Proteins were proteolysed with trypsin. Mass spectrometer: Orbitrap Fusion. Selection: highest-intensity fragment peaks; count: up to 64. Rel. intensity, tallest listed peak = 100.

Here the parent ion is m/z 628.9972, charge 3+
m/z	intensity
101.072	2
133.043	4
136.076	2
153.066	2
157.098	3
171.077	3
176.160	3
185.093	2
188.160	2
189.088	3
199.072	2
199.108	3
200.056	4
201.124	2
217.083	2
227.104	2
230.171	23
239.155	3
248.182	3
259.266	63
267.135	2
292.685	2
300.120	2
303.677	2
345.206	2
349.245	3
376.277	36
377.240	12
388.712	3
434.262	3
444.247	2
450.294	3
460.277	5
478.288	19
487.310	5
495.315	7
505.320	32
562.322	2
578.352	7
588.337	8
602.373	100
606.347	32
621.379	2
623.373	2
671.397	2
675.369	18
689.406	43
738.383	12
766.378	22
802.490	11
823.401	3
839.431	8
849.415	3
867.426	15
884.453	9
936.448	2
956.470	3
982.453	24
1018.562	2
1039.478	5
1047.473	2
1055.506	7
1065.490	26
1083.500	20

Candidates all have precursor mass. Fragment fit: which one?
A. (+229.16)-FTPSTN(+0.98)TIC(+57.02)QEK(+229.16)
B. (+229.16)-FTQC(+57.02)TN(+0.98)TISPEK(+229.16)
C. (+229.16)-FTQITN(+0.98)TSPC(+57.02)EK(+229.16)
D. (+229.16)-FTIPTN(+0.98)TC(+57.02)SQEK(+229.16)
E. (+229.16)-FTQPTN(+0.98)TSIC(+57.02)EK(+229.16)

(+229.16)-FTQC(+57.02)TN(+0.98)TISPEK(+229.16), labeled B.

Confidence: very high
Fragment assignments: immonium Q 101.07, immonium C(cam) 133.04, internal SP-CO 157.10, internal SP 185.09, internal TN(+0.98)-CO 189.09, internal TN(+0.98)-H2O 199.07, internal PE-CO 199.11, internal IS 201.12, internal TN(+0.98) 217.08, internal PE 227.10, whole tag 230.17, y3-H2O^2 292.69, y4^2 345.21, a1 349.25, y1 376.28, b1 377.24, a2 450.29, b2-H2O 460.28, b2 478.29, y2-H2O 487.31, y2 505.32, a3 578.35, b3-H2O 588.34, y3 602.37, b3 606.35, y4-H2O 671.40, y4 689.41, a4 738.38, b4 766.38, y5 802.49, a5 839.43, b5-H2O 849.42, b5 867.43, b6 982.45, y7 1018.56, a7 1055.51, b7-H2O 1065.49, b7 1083.50